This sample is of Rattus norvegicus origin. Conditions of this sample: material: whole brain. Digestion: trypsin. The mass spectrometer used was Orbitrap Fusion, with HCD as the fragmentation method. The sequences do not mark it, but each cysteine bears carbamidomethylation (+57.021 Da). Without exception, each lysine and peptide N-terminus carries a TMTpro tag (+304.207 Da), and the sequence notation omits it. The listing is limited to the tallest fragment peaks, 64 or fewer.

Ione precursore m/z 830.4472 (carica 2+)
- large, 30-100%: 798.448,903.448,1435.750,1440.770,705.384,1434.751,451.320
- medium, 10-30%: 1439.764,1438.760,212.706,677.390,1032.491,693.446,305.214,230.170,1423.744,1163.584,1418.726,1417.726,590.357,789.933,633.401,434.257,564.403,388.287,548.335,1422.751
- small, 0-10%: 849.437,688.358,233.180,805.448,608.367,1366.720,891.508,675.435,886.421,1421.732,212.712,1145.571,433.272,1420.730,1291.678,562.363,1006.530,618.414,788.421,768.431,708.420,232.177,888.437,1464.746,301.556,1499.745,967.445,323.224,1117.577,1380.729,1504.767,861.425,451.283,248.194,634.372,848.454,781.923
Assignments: 305.21: whole tag, 434.26: b1, 451.32: y1, 562.36: a2, 564.40: y2, 590.36: b2, 675.44: y3-H2O, 677.39: a3, 688.36: b3-NH3, 693.45: y3, 705.38: b3, 788.42: b4-CH4SO, 798.45: p-CH4SO++, 891.51: y5-CH4SO, 903.45: b5-CH4SO, 967.45: b5, 1006.53: y6-CH4SO, 1032.49: b6-CH4SO, 1145.57: b7-CH4SO
Proposed peptides:
* ERDM(+15.99)DELK (confidence 99%)
Modifications: oxidation on M4
Molecular formula: C57[13C]14H120N14[15N]4O24S
Matched intensity: 43%
Backbone bonds with an ion: 6 of 7
Protein match: Sodium/potassium-transporting ATPase subunit alpha-1 (Atp1a1, P06685)
Protein positions: 29-36
Measured neutral mass: 1658.880 Da
Order not fixed by the main ion series: M4-D5